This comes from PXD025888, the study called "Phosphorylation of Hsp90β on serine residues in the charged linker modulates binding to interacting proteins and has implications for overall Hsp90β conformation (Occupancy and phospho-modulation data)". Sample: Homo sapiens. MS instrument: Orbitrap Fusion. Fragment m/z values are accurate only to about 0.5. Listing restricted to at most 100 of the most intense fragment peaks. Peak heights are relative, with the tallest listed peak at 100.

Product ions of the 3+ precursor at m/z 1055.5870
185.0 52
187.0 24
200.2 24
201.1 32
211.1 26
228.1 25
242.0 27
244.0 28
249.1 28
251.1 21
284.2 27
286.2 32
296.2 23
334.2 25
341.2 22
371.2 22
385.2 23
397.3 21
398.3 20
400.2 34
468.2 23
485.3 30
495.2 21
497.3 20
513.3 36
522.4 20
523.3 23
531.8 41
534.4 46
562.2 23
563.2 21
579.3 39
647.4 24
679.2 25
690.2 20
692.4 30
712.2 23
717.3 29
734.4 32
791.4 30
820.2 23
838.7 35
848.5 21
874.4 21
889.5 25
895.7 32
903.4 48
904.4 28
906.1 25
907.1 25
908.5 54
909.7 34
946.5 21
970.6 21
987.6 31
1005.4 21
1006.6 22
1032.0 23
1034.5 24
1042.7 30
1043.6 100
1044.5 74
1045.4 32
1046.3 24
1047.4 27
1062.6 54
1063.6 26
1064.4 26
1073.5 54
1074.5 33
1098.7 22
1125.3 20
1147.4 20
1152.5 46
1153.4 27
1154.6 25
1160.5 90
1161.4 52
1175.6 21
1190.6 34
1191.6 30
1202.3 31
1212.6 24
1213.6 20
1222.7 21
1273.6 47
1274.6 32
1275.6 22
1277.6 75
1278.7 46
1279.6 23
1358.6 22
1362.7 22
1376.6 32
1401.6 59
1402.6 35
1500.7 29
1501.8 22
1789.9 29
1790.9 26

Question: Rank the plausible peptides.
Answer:
  QLHEAIVTLGLAEPSTNISFPLVTVHLEK(+8) (0.99)

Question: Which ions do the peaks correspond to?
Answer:
y9 1043.6
y11 1277.6
y9+i 1044.5
b10 1062.6
y4 534.4
y11+i 1278.7
b10²⁺ 531.8
b5 579.3
y10 1190.6
y6 734.4
y16²⁺ 895.7
y10+i 1191.6
b6 692.4
b7 791.4
y16 1789.9
y2 284.2
b2 242.0
b10+i 1063.6
y16+i 1790.9
b5-NH3 562.2
b11 1175.6
b9 1005.4
b8-H2O 874.4
y3 397.3
y8 946.5
y9²⁺ 522.4

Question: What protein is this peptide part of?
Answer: Leucine-rich PPR motif-containing protein, mitochondrial (LRPPRC, P42704), residues 807 to 835.

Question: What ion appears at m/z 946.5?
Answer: m/z 946.5: y8, the last 8 residues (LVTVHLEK), charge 1+.